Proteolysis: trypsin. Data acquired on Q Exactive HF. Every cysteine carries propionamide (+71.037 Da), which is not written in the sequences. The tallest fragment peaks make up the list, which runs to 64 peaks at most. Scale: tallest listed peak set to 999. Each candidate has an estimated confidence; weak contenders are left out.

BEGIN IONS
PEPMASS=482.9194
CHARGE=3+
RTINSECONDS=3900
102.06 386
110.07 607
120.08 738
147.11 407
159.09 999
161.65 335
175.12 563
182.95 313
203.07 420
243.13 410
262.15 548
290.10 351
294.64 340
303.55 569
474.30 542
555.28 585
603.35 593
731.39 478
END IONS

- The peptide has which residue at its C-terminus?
  The residue is arginine (R).

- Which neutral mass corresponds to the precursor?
  1445.736 Da, found by subtracting 1.00728 from the m/z and multiplying the difference by 3.

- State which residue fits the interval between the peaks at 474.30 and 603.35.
  The gap comes to 129.05. The residue that fits is glutamate (E), residue mass 129.04.

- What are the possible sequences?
  SDSALLEGAELVSR
Match probability: 0.99

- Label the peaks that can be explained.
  {"y(5)": 603.35, "y(1)": 175.12, "y(2)": 262.15, "y(4)": 474.30, "y(7)": 731.39, "b(2)": 203.07, "imm. E": 102.06, "b(3)": 290.10}

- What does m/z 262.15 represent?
  The peak at m/z 262.15 is the ion y(2), which here means the last 2 residues (SR), charge 1+.

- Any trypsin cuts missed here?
  None present.